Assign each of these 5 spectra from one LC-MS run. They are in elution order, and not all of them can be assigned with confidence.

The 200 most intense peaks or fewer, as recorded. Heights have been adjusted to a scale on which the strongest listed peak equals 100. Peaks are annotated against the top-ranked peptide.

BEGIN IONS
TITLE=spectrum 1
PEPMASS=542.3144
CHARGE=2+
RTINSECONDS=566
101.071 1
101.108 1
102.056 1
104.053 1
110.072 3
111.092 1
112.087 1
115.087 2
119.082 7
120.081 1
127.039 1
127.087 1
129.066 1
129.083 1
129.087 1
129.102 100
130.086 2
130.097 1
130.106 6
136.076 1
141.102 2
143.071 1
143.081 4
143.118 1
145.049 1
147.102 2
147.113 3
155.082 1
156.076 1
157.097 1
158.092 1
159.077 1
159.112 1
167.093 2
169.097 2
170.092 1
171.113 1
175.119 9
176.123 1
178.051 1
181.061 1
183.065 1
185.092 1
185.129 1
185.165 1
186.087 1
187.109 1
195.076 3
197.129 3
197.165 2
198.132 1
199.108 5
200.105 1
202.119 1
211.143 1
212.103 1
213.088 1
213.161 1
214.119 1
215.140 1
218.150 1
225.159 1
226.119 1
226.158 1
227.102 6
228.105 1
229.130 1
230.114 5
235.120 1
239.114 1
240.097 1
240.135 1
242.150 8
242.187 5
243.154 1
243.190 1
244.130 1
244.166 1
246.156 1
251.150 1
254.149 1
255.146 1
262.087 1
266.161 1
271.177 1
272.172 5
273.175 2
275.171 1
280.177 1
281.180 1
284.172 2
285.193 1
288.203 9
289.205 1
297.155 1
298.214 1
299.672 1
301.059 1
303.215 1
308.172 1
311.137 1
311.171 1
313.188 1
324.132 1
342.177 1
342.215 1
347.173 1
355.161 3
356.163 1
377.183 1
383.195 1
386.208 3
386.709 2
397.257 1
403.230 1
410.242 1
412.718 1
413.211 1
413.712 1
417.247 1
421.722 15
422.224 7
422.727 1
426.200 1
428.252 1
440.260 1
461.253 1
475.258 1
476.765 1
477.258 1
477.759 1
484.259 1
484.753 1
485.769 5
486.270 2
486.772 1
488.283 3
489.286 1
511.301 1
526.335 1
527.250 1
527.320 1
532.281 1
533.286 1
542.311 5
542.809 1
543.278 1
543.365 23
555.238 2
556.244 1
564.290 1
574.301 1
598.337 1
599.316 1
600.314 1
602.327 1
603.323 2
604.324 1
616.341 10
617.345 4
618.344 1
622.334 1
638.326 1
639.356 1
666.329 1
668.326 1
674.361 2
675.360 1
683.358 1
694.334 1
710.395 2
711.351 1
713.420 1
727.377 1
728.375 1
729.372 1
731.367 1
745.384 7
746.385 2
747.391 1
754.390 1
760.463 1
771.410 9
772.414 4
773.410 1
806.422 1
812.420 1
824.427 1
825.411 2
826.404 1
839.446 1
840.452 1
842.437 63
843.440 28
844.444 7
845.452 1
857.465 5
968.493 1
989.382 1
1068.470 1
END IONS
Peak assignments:
y1 +R 175.119
y2 +L 288.203
y3 +E 417.247
y4 +A 488.283
y5 +Q 616.341
y6 +E 745.384
y7 +P 842.437
y7++ 421.722
y8++ +K 485.769
b2 +IK 242.187
y1-NH3 158.092
y2-NH3 271.177
y5-H2O 598.337
y5-NH3 599.316
y5-H2O++ 299.672
y6-H2O 727.377
y7-H2O 824.427
y7-NH3 825.411
y7-H2O++ 412.718
y7-NH3++ 413.211
y8-H2O++ 476.765
y8-NH3++ 477.258
b2-NH3 225.159
precursor++ 542.311
internal PEQ 355.161
internal PEQA 426.200
internal PEQAE 555.238
internal PEQAEL 668.326
Q immonium 101.071
K immonium 101.108
E immonium 102.056
R-NH3 immonium 112.087
y1 M+1 176.123
b2 M+1 243.190
y2 M+1 289.205
internal PEQ M+1 356.163
y7-NH3++ M+1 413.712
y7++ M+1 422.224
y7++ M+2 422.727
y8-NH3++ M+1 477.759
y8++ M+1 486.270
y8++ M+2 486.772
y4 M+1 489.286
precursor++ M+1 542.809
internal PEQAE M+1 556.244
y5-NH3 M+1 600.314
y5 M+1 617.345
y5 M+2 618.344
y6-H2O M+1 728.375
y6-H2O M+2 729.372
y6 M+1 746.385
y6 M+2 747.391
y7 M+1 843.440
y7 M+2 844.444
y7 M+3 845.452
Match: IKPEQAELR
Posterior probability: 0.99
Alternatives: n/a
Neutral mass: 1082.614 Da | Termini: one end was not made by the enzyme

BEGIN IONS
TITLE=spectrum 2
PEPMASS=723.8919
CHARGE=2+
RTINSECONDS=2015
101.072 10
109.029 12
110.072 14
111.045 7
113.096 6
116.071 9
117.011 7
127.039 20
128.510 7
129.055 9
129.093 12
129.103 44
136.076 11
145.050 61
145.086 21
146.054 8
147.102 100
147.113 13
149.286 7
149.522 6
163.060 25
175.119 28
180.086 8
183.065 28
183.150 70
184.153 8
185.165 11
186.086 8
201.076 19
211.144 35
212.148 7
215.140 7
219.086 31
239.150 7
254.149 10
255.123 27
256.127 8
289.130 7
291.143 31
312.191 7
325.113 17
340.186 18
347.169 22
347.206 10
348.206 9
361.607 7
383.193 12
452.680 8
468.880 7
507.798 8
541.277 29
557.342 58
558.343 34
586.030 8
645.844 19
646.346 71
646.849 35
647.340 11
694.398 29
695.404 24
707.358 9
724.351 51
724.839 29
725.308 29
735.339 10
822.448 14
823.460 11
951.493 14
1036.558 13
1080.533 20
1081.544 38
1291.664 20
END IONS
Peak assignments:
y1 +R 175.119
y3 +TA 347.206
y5 +PI 557.342
y6 +H 694.398
y7 +Q 822.448
y8 +E 951.493
y9 +E 1080.533
y11++ +PI 645.844
b3 +GVP 254.149
a2 129.103
internal PIT 312.191
internal PIE 340.186
Q immonium 101.072
H immonium 110.072
y5 M+1 558.343
y6 M+1 695.404
Match: GVPIEEQHPITAR
Posterior probability: 0.99
Alternatives: n/a
Neutral mass: 1445.769 Da | Termini: one end was not made by the enzyme

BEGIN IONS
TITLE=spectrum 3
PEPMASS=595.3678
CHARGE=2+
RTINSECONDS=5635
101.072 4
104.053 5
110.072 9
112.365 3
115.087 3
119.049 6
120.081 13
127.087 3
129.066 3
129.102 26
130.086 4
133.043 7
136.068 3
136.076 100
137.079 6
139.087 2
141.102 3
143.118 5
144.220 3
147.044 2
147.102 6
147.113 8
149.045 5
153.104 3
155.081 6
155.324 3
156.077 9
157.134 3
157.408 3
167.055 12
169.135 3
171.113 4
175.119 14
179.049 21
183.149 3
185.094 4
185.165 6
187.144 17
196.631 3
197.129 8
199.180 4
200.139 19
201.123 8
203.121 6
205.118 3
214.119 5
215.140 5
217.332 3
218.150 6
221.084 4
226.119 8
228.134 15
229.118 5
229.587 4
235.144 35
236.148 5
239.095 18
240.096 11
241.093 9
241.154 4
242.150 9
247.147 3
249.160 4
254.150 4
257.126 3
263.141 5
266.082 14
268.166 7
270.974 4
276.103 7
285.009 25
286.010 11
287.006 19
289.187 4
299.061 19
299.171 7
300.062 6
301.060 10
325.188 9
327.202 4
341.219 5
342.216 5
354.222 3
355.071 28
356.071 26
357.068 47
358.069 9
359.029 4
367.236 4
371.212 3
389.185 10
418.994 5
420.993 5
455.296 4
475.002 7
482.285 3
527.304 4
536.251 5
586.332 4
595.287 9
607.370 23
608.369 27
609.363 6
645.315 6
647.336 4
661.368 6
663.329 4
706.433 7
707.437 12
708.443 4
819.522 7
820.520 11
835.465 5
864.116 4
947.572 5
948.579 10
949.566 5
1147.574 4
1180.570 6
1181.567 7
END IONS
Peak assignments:
y1 +R 175.119
y5 607.370
y6 +V 706.433
y7 +L 819.522
y9 +GA 947.572
b2 +AG 129.066
b3 +L 242.150
b4 +G 299.171
a2 101.072
H immonium 110.072
y5 M+1 608.369
y6 M+1 707.437
y6 M+2 708.443
y7 M+1 820.520
y9 M+1 948.579
Match: AGLGALVPVHVR at M+1
Posterior probability: 0.75
Alternatives: n/a
Neutral mass: 1188.721 Da (M+1 peak)

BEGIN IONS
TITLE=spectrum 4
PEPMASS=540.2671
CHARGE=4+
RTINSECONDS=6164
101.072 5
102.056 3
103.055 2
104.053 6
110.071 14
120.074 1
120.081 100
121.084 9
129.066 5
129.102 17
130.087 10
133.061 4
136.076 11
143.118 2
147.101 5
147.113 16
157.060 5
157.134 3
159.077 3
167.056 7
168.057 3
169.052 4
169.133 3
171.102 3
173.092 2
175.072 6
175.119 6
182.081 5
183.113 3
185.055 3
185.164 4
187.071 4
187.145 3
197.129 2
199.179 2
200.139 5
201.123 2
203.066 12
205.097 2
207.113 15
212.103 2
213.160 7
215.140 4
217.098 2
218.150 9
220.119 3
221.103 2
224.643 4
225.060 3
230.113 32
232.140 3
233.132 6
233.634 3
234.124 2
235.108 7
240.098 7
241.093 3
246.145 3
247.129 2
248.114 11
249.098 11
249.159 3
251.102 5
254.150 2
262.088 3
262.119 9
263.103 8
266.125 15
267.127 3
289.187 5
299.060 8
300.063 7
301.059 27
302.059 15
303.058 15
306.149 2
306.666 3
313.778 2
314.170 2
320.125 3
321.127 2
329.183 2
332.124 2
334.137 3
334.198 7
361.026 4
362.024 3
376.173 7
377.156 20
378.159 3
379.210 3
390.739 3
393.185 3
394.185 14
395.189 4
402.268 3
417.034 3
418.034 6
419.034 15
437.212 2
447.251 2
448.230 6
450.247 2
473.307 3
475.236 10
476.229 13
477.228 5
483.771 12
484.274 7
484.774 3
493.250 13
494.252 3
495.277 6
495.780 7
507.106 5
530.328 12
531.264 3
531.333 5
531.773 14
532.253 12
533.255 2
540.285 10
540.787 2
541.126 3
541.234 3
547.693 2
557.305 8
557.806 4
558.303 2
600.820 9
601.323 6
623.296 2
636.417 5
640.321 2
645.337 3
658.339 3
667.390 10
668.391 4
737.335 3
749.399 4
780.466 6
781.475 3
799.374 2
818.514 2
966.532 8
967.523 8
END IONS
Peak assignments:
y1 +K 147.113
y2 +A 218.150
y3 +A 289.187
y4 +L 402.268
y5 +A 473.307
y6 +G 530.328
y7 +H 667.390
y7++ 334.198
y8 +L 780.466
y8++ 390.739
y10 +GE 966.532
y10++ 483.771
y11++ +F 557.305
y12++ +S 600.820
y13++ +D 658.339
b2 +QH 266.125
b3 +Q 394.185
b4 +V 493.250
b4++ 247.129
b5 +F 640.321
y1-H2O 129.102
y1-NH3 130.087
y2-H2O 200.139
y2-NH3 201.123
b2-H2O 248.114
b2-NH3 249.098
b3-H2O 376.173
b3-NH3 377.156
b4-H2O 475.236
b4-NH3 476.229
b5-NH3 623.296
b6-H2O 737.335
a1 101.072
internal GA 129.066
internal GE-CO 159.077
internal DS-CO 175.072
internal DS-H2O 185.055
internal GE 187.071
internal DS 203.066
internal FG 205.097
internal SF-CO 207.113
internal SF-H2O 217.098
internal SF 235.108
internal FD 263.103
internal FGE 334.137
internal LHGA 379.210
internal GELH 437.212
E immonium 102.056
H immonium 110.071
F immonium 120.081
F immonium M+1 121.084
b2 M+1 267.127
b3-NH3 M+1 378.159
b3 M+1 395.189
b4-NH3 M+1 477.228
y10++ M+1 484.274
y10++ M+2 484.774
b4 M+1 494.252
y6 M+1 531.333
y11++ M+1 557.806
y11++ M+2 558.303
y12++ M+1 601.323
y7 M+1 668.391
y8 M+1 781.475
Match: QHQVFDSDSFGELHGALAAK at M+1
Posterior probability: 0.99
Alternatives: n/a
Neutral mass: 2157.039 Da (M+1 peak)

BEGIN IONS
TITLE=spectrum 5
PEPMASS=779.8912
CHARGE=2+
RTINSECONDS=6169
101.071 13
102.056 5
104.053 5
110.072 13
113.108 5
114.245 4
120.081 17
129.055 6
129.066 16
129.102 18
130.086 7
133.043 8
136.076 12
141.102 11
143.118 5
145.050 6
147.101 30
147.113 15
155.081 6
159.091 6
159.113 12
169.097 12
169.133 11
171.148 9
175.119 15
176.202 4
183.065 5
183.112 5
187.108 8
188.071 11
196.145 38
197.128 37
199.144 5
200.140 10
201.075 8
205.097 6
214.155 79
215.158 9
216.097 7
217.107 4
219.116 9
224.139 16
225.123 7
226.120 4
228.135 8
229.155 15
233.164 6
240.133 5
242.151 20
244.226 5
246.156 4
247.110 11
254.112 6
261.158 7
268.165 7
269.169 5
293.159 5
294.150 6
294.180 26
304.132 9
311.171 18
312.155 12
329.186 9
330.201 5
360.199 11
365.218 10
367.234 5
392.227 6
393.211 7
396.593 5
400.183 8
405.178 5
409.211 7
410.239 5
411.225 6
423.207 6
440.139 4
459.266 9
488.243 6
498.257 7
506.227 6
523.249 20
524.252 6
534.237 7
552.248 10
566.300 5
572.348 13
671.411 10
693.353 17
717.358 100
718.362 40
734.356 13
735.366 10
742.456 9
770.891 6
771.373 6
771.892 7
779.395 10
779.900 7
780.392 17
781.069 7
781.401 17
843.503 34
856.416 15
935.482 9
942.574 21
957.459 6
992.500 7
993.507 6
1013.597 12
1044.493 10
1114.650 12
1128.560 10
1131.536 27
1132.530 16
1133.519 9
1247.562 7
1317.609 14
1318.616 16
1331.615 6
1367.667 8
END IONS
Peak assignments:
y1 +K 147.113
y2 +F 294.180
y3 +D 409.211
y4 +N 523.249
y6 +GI 693.353
y7 +Y 856.416
y8 +T 957.459
y9 +S 1044.493
y10 +S 1131.536
y12 +SV 1317.609
b2 +QI 242.151
b3 +S 329.186
y1-H2O 129.102
y1-NH3 130.086
y4-NH3 506.227
b2-H2O 224.139
b2-NH3 225.123
b3-H2O 311.171
b3-NH3 312.155
b4-H2O 410.239
b4-NH3 411.225
b5-NH3 498.257
b12-H2O 1247.562
a1 101.071
a2 214.155
precursor-H2O++ 770.891
precursor-NH3++ 771.373
internal GIND 400.183
F immonium 120.081
Y immonium 136.076
a2 M+1 215.158
y4 M+1 524.252
y10 M+1 1132.530
y12 M+1 1318.616
Match: QISVSSTYGINDFK
Posterior probability: 0.99
Alternatives: n/a
Neutral mass: 1557.768 Da | Termini: one end was not made by the enzyme

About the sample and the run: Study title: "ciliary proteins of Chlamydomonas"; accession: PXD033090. The sample comes from Chlamydomonas reinhardtii. The sample: strain: 21gr (CC-1690, mt+); genotype: wild type; material: cilia. The protein sample was treated with trypsin for digestion. Setup: Q Exactive HF, HCD.